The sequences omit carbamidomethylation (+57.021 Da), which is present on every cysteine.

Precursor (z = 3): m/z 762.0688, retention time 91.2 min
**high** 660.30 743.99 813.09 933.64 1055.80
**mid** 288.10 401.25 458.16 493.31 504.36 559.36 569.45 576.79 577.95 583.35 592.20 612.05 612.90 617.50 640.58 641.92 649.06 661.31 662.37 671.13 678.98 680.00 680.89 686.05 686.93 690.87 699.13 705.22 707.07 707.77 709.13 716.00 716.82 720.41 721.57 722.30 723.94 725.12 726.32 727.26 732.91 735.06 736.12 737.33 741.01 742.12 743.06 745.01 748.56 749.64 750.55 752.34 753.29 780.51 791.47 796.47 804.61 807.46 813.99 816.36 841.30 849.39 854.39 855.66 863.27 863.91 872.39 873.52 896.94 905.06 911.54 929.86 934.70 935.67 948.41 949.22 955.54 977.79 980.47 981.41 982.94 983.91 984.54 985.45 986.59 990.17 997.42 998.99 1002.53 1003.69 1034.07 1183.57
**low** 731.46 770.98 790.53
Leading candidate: APEIASQVNSWVENVTTGLIR
Estimated confidence: confident, 99%
Next best: none in contention
Modified residues: none
Molecular formula: C100H162N28O33
Precursor mass error: -0.6 ppm
Share of listed intensity explained: 36%
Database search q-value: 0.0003
Marked peaks: [(288.10, "y2 +IR"), (401.25, "y3 +L"), (458.16, "y4 +G"), (559.36, "y5 +T"), (660.30, "y6 +T"), (873.52, "y8 +NV"), (1002.53, "y9 +E"), (796.47, "b8"), (997.42, "b10 +NS"), (1183.57, "b11 +W"), (641.92, "b12 2+ +V"), (813.09, "b15 2+ +ENV"), (863.91, "b16 2+ +T"), (998.99, "b19 2+ +TGL"), (1055.80, "b20 2+ +I"), (984.54, "y9-H2O"), (583.35, "b11-H2O 2+"), (905.06, "b17-H2O 2+"), (933.64, "b18-H2O 2+"), (661.31, "y6 iso1"), (1003.69, "y9 iso1")]

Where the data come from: The protease used was trypsin. Peptides were fragmented with CID. Fragment tolerance: 0.5 m/z.